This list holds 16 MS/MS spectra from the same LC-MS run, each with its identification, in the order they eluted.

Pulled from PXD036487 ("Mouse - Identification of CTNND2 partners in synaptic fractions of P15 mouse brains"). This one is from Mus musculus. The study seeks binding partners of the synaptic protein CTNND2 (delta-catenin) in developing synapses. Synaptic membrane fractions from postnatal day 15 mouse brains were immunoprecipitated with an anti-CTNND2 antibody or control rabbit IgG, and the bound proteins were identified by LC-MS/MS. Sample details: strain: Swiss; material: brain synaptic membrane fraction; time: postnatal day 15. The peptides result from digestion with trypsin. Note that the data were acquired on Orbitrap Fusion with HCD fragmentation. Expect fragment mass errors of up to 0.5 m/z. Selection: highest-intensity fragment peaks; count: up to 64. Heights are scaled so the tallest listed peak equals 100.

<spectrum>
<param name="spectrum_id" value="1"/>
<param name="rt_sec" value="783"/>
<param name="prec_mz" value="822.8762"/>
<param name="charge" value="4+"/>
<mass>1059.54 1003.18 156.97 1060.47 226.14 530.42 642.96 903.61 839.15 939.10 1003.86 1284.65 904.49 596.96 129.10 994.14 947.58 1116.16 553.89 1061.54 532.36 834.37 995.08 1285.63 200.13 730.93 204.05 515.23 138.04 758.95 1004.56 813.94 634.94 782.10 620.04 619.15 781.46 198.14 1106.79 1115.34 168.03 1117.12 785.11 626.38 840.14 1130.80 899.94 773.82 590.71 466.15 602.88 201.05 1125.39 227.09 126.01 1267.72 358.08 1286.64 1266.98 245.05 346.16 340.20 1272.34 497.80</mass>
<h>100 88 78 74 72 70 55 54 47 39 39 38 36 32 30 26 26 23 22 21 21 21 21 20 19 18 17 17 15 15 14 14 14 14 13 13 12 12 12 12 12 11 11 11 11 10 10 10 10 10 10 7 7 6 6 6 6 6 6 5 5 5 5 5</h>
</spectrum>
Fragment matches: y(1)-H2O = 129.10; b(4)-H2O = 340.20; b(4) = 358.08; y(10)++ = 530.42; y(5) = 532.36; b(19)+++ = 602.88; y(6) = 619.15; b(20)+++ = 626.38; y(12)++ = 642.96; b(16)++ = 730.93; b(17)++ = 781.46; y(8) = 834.37; b(18)++ = 839.15; b(19)++ = 903.61; b(20)++ = 939.10; b(21)-H2O++ = 994.14; b(21)++ = 1003.18; y(10) = 1059.54; y(10) iso1 = 1060.47; b(23)-H2O++ = 1106.79; b(23)++ = 1115.34; y(12)-NH3 = 1267.72; y(12) = 1284.65; y(12) iso1 = 1285.63
Assignment: GTAKPSSSSKDGGGENTDEAQPQPQSQSPSSNK
Chance of being right: 0.90
Precursor error: -0.5 ppm; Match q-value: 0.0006; Species: Mus musculus

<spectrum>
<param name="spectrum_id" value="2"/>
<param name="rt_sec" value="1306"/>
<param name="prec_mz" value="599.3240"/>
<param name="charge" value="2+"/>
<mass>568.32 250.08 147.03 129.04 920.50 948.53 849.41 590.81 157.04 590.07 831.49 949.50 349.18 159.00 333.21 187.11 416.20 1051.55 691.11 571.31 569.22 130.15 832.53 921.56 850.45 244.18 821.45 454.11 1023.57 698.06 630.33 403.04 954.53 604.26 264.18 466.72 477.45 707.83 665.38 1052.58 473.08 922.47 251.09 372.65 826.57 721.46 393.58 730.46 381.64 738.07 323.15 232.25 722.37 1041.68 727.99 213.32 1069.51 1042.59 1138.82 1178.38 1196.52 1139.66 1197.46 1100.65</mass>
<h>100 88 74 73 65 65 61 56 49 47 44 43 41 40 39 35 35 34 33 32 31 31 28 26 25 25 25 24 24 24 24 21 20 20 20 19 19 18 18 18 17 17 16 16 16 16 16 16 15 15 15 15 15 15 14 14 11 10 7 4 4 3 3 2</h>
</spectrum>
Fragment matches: a(1) or y(1)-H2O = 129.04; y(1) = 147.03; b(2) = 244.18; y(2) = 250.08; b(3)-H2O = 323.15; b(7)++ = 333.21; y(3) = 349.18; y(8)++ or b(8)-H2O++ = 372.65; b(6) = 568.32; b(6) iso1 = 569.22; p-H2O++ = 590.07; y(6) = 630.33; b(7) = 665.38; a(9) = 821.45; b(9)-H2O = 831.49; b(9)-H2O iso1 = 832.53; b(9) = 849.41; b(9) iso1 = 850.45; b(10) = 948.53; b(10) iso1 = 949.50; y(10) = 954.53; a(11) or y(11)-H2O = 1023.57; y(11) = 1041.68; y(11) iso1 = 1042.59; b(11) = 1051.55; b(11) iso1 = 1052.58
Assignment: RSPLGGPPSVCK
Chance of being right: 0.99
Precursor error: -0.1 ppm; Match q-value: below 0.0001; Species: Mus musculus

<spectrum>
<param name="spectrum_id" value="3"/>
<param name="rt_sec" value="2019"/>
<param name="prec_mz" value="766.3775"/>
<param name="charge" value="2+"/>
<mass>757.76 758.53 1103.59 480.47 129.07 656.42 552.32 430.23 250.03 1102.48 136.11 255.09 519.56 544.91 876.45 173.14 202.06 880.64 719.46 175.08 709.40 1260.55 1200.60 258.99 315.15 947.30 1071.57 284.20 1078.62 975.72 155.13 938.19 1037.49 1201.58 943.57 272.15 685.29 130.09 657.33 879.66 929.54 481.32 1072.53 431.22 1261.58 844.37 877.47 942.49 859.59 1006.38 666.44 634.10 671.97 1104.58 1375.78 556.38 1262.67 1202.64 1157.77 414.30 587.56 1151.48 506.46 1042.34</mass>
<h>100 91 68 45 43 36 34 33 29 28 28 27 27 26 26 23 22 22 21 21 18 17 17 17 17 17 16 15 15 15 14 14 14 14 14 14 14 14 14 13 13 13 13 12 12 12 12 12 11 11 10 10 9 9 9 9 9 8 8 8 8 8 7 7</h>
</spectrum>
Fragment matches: y(1) = 175.08; b(2) = 202.06; y(2)-NH3 = 255.09; y(2) = 272.15; b(3) = 315.15; y(4) = 430.23; y(4) iso1 = 431.22; y(8)++ = 480.47; y(9)++ = 544.91; b(10)++ = 587.56; y(6) = 656.42; y(6) iso1 = 657.33; y(12)++ = 709.40; p-H2O++ = 757.76; b(7) = 876.45; b(7) iso1 = 877.47; y(8)-NH3 = 942.49; b(9) = 1102.48; b(11) = 1260.55; b(11) iso1 = 1261.58
Assignment: NSLEEFRPEASPR
Chance of being right: 0.99
Precursor error: -1.5 ppm; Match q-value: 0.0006; Species: Mus musculus

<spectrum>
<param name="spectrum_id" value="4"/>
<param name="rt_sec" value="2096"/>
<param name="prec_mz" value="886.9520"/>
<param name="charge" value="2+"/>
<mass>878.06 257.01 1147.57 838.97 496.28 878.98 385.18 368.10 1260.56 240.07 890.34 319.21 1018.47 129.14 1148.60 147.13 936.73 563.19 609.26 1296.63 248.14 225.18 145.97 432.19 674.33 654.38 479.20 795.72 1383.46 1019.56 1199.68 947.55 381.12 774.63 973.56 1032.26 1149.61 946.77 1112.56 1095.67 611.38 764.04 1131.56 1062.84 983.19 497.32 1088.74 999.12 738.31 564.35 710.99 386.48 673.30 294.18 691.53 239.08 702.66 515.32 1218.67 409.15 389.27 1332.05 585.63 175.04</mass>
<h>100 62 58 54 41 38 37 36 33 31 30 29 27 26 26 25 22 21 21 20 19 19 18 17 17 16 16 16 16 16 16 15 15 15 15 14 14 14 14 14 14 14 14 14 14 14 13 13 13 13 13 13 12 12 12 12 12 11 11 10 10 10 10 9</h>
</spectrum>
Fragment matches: y(1)-H2O = 129.14; y(1) = 147.13; b(2)-H2O = 239.08; b(2)-NH3 = 240.07; y(2) = 248.14; b(2) = 257.01; y(3) = 319.21; b(3)-NH3 = 368.10; b(3) = 385.18; y(4) = 432.19; b(4)-NH3 = 496.28; b(4)-NH3 iso1 = 497.32; y(5) = 563.19; b(5)-NH3 = 609.26; y(6)-H2O = 673.30; y(6)-NH3 = 674.33; b(6)-NH3 = 738.31; p-H2O++ = 878.06; y(8) = 947.55; y(9) = 1018.47; y(9) iso1 = 1019.56; y(10) = 1147.57; y(10) iso1 = 1148.60; y(11) = 1260.56
Assignment: QQQQIEAQQQMLATK
Chance of being right: 0.99
Precursor error: +0.4 ppm; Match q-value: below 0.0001

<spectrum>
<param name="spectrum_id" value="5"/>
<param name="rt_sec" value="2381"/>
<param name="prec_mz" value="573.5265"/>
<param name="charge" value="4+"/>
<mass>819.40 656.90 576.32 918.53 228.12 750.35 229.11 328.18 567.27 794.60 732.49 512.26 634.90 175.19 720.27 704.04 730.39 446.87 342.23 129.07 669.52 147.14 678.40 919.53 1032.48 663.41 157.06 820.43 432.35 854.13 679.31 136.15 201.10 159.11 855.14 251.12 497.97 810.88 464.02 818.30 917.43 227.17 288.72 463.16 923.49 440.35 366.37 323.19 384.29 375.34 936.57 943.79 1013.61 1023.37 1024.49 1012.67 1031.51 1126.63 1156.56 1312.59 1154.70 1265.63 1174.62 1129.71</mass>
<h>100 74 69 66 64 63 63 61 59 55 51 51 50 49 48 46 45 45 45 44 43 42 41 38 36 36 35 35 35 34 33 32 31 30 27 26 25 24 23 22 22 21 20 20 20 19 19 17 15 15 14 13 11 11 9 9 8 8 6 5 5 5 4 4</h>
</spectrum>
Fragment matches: y(1)-H2O = 157.06; y(1) = 175.19; b(2) = 251.12; y(6)++ = 288.72; b(3) = 366.37; y(3) = 375.34; y(4) = 432.35; b(7)++ = 446.87; y(11)++ or b(8)++ = 512.26; y(6) = 576.32; y(13)++ or b(10)++ = 634.90; y(7) = 663.41; b(11)++ = 678.40; y(8) = 750.35; y(10) = 936.57; y(11) or b(8) = 1023.37; a(9) = 1126.63; b(9) = 1154.70
Assignment: IHDLREQMMNSSVSSGSGSLR
Chance of being right: 0.99
Precursor error: -1.1 ppm; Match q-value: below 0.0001; Species: Mus musculus

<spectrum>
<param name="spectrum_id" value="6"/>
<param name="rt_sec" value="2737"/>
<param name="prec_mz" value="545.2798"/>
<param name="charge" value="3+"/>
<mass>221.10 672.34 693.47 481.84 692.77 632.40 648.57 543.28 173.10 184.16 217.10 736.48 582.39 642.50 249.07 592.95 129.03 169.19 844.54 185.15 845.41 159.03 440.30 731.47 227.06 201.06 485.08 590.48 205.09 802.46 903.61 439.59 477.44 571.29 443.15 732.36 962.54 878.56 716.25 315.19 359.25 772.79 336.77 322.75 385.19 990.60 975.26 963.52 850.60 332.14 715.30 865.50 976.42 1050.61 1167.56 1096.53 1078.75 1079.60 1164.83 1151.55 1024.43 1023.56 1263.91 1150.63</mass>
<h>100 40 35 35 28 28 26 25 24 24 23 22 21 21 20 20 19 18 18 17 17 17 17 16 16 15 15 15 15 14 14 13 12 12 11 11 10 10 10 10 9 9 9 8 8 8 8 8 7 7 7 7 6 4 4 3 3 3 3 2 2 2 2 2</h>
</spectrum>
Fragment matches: y(1)-H2O = 129.03; b(2) = 159.03; b(3) = 315.19; b(6)++ = 336.77; b(7)++ = 385.19; y(8)++ = 481.84; b(5) = 543.28; y(5)-NH3 = 632.40; b(6) = 672.34; y(6) = 736.48; y(7) = 865.50; y(8) = 962.54; y(8) iso1 = 963.52; b(10)-H2O = 1096.53
Assignment: TGRPMEPESEFIIK
Chance of being right: 0.90
Precursor error: -0.3 ppm; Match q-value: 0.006; Species: Mus musculus

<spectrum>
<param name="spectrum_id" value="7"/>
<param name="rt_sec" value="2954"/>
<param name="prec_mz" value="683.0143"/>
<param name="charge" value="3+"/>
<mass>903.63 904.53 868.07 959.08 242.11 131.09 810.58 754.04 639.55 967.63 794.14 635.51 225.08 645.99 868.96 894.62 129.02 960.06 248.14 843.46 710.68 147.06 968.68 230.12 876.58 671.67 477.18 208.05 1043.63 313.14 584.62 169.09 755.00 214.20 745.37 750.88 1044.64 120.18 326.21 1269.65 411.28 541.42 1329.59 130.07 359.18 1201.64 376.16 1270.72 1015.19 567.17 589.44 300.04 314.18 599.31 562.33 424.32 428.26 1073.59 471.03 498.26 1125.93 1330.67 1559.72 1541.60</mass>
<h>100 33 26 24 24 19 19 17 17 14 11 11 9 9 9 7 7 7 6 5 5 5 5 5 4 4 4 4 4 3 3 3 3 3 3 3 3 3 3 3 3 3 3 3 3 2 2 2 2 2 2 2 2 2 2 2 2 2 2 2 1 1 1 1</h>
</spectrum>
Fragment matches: y(1)-H2O = 129.02; y(1) = 147.06; a(2) = 214.20; b(2)-NH3 = 225.08; y(2)-H2O = 230.12; b(2) = 242.11; y(2) = 248.14; b(3) = 313.14; y(3)-NH3 = 359.18; y(3) = 376.16; b(4) = 428.26; y(4) = 477.18; b(5) = 541.42; y(17)-H2O+++ = 639.55; y(11)++ = 645.99; y(12)++ = 710.68; y(13)++ = 754.04; y(14)++ = 810.58; y(15)++ = 868.07; y(16)-H2O++ = 894.62; y(16)++ = 903.63; y(17)++ = 967.63
Assignment: LQADLSELREASEQTQTK
Chance of being right: 0.99
Precursor error: -0.9 ppm; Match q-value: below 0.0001; Species: Mus musculus

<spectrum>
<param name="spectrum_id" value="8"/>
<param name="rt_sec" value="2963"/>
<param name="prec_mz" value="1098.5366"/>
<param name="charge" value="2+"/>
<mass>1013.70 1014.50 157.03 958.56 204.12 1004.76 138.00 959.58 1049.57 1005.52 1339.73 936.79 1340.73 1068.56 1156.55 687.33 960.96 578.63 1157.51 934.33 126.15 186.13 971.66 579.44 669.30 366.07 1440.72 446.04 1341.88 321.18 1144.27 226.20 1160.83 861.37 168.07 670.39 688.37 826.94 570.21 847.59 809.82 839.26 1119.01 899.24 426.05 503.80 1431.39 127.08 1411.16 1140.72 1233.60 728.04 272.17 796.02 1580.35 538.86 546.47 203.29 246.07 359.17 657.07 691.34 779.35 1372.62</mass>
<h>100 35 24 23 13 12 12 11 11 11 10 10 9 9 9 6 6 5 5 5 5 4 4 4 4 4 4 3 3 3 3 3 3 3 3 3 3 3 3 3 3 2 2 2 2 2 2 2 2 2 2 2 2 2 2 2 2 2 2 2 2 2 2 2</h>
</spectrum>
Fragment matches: y(1)-H2O = 157.03; y(2) = 272.17; y(3) = 359.17; y(4) = 446.04; b(10)-H2O = 839.26; y(9) = 861.37; y(20)++ = 936.79; y(10) = 958.56; y(10) iso1 = 959.58; y(22)-H2O++ = 1004.76; y(22)++ = 1013.70; y(14) = 1339.73; y(14) iso1 = 1340.73; y(15) = 1440.72
Assignment: VAPGPSSGCTPGQVPGSSALSSPR
Chance of being right: 0.90
Precursor error: -2.5 ppm; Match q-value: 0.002; Species: Mus musculus

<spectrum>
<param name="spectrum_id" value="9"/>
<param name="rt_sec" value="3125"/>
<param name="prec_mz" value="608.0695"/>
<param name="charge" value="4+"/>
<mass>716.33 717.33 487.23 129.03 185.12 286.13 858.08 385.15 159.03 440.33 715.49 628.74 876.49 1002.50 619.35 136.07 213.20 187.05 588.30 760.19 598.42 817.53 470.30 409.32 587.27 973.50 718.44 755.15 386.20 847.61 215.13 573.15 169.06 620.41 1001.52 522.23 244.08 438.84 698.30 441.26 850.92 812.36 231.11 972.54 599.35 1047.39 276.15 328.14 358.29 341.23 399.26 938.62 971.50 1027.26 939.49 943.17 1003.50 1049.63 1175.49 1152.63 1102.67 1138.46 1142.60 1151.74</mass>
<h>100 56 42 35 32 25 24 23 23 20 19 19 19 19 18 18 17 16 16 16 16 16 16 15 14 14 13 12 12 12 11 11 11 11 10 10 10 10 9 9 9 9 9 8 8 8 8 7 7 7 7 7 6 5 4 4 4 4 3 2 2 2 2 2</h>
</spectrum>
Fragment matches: a(1) = 129.03; b(3) = 341.23; b(6)++ = 358.29; b(4) = 440.33; b(5) = 587.27; y(4) = 588.30; b(6) = 715.49; y(12)++ = 760.19; b(7) = 812.36; y(14)++ = 858.08; y(8) = 1047.39; y(9) = 1175.49
Assignment: RALVFQPVTELKDQTDFEHR
Chance of being right: 0.99
Precursor error: -0.4 ppm; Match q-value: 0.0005; Species: Mus musculus

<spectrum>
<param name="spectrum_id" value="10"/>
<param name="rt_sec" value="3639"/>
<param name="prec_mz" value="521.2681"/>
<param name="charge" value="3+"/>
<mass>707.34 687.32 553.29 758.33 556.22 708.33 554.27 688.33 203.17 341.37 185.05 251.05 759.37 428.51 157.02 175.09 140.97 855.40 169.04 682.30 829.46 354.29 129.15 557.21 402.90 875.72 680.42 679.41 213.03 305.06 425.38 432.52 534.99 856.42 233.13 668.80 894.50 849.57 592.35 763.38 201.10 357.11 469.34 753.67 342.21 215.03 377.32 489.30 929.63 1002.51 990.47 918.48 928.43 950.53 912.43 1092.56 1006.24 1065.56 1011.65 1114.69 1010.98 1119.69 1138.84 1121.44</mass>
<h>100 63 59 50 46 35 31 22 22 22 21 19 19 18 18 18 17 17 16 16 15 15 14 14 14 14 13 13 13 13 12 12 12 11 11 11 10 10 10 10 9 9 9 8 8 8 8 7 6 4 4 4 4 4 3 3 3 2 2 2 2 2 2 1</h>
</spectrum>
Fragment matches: a(2) or y(1)-H2O = 157.02; y(1) = 175.09; b(2) = 185.05; b(7)++ = 354.29; b(8)++ = 402.90; y(7)++ = 428.51; y(3) = 469.34; b(5) = 553.29; y(4) = 556.22; y(4) iso1 = 557.21; y(12)-H2O++ = 680.42; y(5) = 687.32; y(5) iso1 = 688.33; b(7) = 707.34; b(7) iso1 = 708.33; y(6) = 758.33; y(6) iso1 = 759.37; y(7) = 855.40; y(7) iso1 = 856.42; y(8) = 912.43; a(11) = 1065.56
Assignment: ALRPDPGPAMSFFR
Chance of being right: 0.99
Precursor error: -3.0 ppm; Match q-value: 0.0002; Species: Mus musculus

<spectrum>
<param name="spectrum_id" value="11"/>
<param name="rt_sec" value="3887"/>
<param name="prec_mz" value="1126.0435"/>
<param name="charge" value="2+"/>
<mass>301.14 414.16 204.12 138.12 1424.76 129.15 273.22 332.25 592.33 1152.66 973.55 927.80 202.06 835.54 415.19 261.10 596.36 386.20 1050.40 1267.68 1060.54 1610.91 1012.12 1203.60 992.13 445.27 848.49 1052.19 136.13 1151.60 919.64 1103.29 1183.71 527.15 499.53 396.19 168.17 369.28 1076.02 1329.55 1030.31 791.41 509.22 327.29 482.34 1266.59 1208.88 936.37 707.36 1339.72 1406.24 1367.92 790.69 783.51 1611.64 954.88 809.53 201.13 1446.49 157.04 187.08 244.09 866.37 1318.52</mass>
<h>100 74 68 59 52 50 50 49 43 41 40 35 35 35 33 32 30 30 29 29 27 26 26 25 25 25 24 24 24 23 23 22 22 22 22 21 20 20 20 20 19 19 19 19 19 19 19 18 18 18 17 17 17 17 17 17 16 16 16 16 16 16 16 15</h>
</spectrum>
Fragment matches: y(1)-H2O = 129.15; b(3) = 202.06; y(2)-NH3 = 244.09; y(2) = 261.10; a(4) = 273.22; b(4) = 301.14; y(3) = 332.25; a(5) = 386.20; b(5)-H2O = 396.19; b(5) = 414.16; y(4) = 445.27; b(6)-H2O = 509.22; b(6) = 527.15; y(5) = 592.33; y(6) = 707.36; b(9)-H2O = 809.53; y(7) = 835.54; b(10)-H2O = 866.37; y(17)++ = 919.64; y(8) = 936.37; y(9) = 1050.40; y(10) = 1151.60; y(11) = 1266.59; y(13) = 1424.76; y(15) = 1610.91
Assignment: SGGVILNGEGTDTNTQDFLANK
Chance of being right: 0.99
Precursor error: -1.8 ppm; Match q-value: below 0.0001; Species: Mus musculus

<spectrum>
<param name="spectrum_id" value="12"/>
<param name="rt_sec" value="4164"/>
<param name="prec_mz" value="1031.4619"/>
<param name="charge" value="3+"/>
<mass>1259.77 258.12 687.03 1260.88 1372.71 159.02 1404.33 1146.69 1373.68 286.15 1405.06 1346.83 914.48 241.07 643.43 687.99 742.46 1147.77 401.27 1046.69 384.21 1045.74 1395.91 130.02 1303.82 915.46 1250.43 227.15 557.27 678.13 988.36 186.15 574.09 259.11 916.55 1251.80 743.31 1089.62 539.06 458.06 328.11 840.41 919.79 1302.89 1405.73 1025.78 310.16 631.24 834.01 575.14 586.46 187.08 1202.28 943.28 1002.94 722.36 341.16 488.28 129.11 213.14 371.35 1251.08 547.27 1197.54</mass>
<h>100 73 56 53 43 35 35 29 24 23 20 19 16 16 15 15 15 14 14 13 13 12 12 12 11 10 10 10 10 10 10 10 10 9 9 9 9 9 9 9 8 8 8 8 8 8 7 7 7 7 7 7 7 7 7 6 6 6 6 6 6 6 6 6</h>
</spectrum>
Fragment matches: y(1)-H2O = 129.11; y(1)-NH3 = 130.02; immonium W = 159.02; a(2) = 258.12; b(2) = 286.15; b(3) = 401.27; y(9)++ or b(8)++ = 458.06; b(4) = 488.28; a(5) = 547.27; b(5)-H2O = 557.27; y(11)++ or b(11)++ = 574.09; y(5) = 586.46; b(12)++ = 631.24; y(6) = 643.43; y(13)++ = 687.03; y(14)++ = 722.36; y(7) = 742.46; y(7) iso1 = 743.31; y(24)+++ or y(8)-NH3 = 840.41; y(9) = 914.48; p-H2O+++ = 1025.78; y(10) = 1045.74; y(21)++ = 1089.62; y(11) or y(22)++ = 1146.69; y(23)-H2O++ = 1202.28; y(24)++ = 1259.77; y(26)++ = 1346.83; y(13) = 1372.71; y(13) iso1 = 1373.68; y(27)++ = 1404.33
Assignment: WVDSSPENSGSDWDSAPETMGDVGPLKTK
Chance of being right: 0.99
Precursor error: -2.5 ppm; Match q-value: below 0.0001; Species: Mus musculus

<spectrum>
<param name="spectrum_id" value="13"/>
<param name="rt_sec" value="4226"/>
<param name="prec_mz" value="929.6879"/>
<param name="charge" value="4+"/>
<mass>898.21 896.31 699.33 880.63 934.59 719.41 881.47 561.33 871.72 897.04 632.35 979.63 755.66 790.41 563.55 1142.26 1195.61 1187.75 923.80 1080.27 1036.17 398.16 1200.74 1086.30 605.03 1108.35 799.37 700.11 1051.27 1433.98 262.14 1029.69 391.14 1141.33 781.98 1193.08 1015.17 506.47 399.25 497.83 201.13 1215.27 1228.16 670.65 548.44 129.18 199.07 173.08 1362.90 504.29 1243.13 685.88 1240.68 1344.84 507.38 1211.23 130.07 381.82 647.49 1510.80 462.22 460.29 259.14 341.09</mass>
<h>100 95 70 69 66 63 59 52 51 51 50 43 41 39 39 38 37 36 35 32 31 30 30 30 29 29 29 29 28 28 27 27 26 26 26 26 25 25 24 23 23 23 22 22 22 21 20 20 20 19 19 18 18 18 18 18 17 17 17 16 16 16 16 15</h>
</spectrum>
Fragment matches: a(1) = 129.18; y(2) = 262.14; y(3) = 391.14; y(4) = 504.29; y(5) = 561.33; b(11)++ = 563.55; y(6) = 632.35; b(14)++ = 699.33; y(7) = 719.41; b(16)++ = 799.37; y(9) = 979.63; b(21)++ = 1036.17; b(24)++ = 1187.75; y(11) = 1195.61; b(28)++ = 1433.98; b(15) = 1510.80
Assignment: RGLTHTSSTAITNGLSLGSSESSEFSEEMSAGLESR
Chance of being right: 0.99
Precursor error: -1.5 ppm; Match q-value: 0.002; Species: Mus musculus

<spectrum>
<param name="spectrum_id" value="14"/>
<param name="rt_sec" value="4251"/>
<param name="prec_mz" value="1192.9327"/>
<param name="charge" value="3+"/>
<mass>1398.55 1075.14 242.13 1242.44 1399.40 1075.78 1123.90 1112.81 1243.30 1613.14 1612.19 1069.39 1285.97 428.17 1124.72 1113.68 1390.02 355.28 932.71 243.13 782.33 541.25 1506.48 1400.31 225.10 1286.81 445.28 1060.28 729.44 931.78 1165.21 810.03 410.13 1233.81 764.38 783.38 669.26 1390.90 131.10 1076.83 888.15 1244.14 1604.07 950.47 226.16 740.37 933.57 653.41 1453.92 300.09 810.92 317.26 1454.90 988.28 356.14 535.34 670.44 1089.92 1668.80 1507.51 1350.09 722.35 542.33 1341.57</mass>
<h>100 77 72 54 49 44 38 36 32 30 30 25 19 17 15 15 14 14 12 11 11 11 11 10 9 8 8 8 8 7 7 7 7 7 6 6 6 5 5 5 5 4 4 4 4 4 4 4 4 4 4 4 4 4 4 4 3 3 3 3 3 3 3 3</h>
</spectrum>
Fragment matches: b(2)-NH3 = 225.10; b(2) = 242.13; b(3) = 355.28; b(3) iso1 = 356.14; y(4)-NH3 = 428.17; y(4) = 445.28; b(7)-H2O = 764.38; b(7) = 782.33; b(7) iso1 = 783.38; y(16)++ = 810.03; y(18)++ = 888.15; y(19)++ = 931.78; y(29)+++ = 932.71; y(20)++ = 988.28; y(22)++ = 1060.28; y(33)+++ = 1075.14; y(34)+++ = 1112.81; b(24)++ = 1123.90; y(24)++ = 1165.21; y(26)++ = 1242.44; y(27)++ = 1285.97; y(29)-NH3++ = 1390.02; y(29)++ = 1398.55; y(33)++ = 1612.19
Assignment: IQIPDSQPQSPGPLGSLSGVGSSGGLSNRNEDNALK
Chance of being right: 0.90
Precursor error: -1.5 ppm; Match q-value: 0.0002; Species: Mus musculus

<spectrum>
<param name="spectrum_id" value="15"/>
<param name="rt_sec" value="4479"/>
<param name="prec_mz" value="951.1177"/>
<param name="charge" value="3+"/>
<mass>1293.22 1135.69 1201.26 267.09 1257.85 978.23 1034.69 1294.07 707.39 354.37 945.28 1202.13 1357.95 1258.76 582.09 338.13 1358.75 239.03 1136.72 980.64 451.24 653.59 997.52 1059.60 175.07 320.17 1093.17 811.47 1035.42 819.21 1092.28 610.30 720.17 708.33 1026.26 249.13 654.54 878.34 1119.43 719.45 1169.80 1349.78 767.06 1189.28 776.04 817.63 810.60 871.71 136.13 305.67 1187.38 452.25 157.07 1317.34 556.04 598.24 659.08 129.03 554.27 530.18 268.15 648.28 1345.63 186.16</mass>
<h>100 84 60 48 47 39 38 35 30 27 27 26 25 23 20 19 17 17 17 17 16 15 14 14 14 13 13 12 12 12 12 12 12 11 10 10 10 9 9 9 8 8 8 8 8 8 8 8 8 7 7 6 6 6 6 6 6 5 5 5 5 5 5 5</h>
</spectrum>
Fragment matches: immonium Y = 136.13; y(1)-H2O = 157.07; y(1) = 175.07; a(2) = 239.03; b(2)-H2O = 249.13; b(2) = 267.09; b(3)-H2O = 320.17; b(3) = 338.13; b(4) = 451.24; b(4) iso1 = 452.25; a(5) = 554.27; y(15)++ = 817.63; p-H2O+++ = 945.28; y(18)++ = 978.23; y(19)++ = 1034.69; y(20)++ = 1092.28; y(21)++ = 1135.69; y(22)++ = 1201.26; y(23)++ = 1257.85; y(24)++ = 1293.22; y(25)++ = 1357.95
Assignment: HEALMSDLSAYGSSIQALREQAQSCR
Chance of being right: 0.90
Precursor error: -2.7 ppm; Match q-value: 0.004; Species: Mus musculus

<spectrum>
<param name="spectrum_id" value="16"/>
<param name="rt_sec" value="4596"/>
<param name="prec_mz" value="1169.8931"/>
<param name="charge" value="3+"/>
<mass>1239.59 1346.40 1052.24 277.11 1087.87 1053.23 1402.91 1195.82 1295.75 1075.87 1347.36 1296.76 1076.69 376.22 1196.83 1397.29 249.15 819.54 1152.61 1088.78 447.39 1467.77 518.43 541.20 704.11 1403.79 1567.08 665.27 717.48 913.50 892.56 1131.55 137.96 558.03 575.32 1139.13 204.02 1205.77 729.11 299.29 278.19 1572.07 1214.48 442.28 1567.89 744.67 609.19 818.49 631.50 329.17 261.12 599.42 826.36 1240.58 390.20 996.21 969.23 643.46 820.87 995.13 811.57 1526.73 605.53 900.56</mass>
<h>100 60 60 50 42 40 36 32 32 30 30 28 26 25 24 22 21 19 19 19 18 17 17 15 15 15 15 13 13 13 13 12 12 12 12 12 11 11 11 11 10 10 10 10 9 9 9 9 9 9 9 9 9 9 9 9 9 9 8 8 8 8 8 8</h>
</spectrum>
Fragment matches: y(2) = 204.02; a(2) = 249.15; y(3) = 261.12; b(2) = 277.11; b(3) = 376.22; y(4) = 390.20; b(4) = 447.39; y(5) = 518.43; b(5) = 575.32; y(12)++ = 599.42; y(6) = 631.50; b(8)-H2O = 900.56; y(20)++ = 1052.24; y(21)++ = 1087.87; y(23)++ = 1195.82; b(11) = 1205.77; y(25)++ = 1295.75; y(26)++ = 1346.40; y(27)++ = 1402.91; y(30)++ = 1567.08
Assignment: FEVAQELTLSSEAPQEADSFMGVESGHIKEGGK
Chance of being right: 0.99
Precursor error: +1.8 ppm; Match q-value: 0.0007; Species: Mus musculus